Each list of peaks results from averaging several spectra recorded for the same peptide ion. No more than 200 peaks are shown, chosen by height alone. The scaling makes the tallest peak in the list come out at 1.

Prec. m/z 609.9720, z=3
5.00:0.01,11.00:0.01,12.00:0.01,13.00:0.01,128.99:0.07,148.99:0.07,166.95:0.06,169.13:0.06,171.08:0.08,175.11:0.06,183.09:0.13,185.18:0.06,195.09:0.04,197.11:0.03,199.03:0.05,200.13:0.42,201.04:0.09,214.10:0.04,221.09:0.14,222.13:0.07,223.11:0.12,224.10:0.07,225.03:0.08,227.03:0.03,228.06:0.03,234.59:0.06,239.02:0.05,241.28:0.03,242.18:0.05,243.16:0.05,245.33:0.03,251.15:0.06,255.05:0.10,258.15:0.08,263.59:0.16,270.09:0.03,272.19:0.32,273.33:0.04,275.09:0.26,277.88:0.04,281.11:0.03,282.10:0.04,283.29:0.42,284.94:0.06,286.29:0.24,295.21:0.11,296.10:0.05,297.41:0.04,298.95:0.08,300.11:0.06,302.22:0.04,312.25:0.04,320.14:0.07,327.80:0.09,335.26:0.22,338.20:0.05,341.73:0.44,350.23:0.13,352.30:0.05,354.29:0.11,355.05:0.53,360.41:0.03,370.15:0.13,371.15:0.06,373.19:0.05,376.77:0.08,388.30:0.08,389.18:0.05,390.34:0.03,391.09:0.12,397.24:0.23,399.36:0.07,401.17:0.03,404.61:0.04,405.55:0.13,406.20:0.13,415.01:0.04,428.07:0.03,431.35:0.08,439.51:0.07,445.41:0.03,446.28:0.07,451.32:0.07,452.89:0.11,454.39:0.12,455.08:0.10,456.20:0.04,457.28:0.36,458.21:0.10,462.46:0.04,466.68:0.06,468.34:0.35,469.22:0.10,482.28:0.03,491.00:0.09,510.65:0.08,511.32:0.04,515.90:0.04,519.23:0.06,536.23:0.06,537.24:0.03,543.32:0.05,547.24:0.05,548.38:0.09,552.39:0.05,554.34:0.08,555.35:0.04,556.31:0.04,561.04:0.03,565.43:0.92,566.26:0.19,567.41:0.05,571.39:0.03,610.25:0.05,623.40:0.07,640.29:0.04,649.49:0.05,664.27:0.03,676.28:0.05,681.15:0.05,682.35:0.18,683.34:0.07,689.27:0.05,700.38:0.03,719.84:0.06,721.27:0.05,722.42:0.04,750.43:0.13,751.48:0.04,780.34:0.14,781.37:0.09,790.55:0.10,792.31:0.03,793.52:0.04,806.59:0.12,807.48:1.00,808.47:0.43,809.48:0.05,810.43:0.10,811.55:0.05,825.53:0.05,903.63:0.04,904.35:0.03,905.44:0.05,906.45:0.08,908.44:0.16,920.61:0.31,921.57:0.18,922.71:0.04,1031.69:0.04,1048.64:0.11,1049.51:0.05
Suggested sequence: HHLS(+79.97)PQQLGGQPPVPR
Match probability: 99%
Close rivals: none found
Modified residues: phosphorylation on S4 | Theoretical neutral mass: 1826.8941 Da | Explained intensity: 45% | Bond coverage: 10 of 15 | Residues whose order the peaks leave open: S4-Q6, G10-Q11, P13-V14
Fragment ions: 175.11 y_1+, 272.19 y_2+, 275.09 b_2+, 283.29 y_5++, 341.73 b_6-H3PO4++, 370.15 b_3-H2O+, 388.30 b_3+, 457.28 b_4-H3PO4+, 458.21 b_4-H3PO4+ isotope, 462.46 b_8-H3PO4++, 468.34 y_4+, 469.22 y_4+ isotope, 491.00 b_9-H3PO4++, 548.38 y_5-NH3+, 554.34 b_5-H3PO4+, 565.43 y_5+, 566.26 y_5+ isotope, 682.35 b_6-H3PO4+, 683.34 b_6-H3PO4+ isotope, 750.43 y_7+, 751.48 y_7+ isotope, 780.34 b_6+, 807.48 y_8+, 808.47 y_8+ isotope, 810.43 b_7-H3PO4+, 811.55 b_7-H3PO4+ isotope, 908.44 b_7+, 920.61 y_9+, 921.57 y_9+ isotope, 1048.64 y_10+, 1049.51 y_10+ isotope

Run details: Source species: Zea mays. Peptide fragmentation: HCD. Low-resolution MS/MS; allow 0.5 m/z on fragment masses.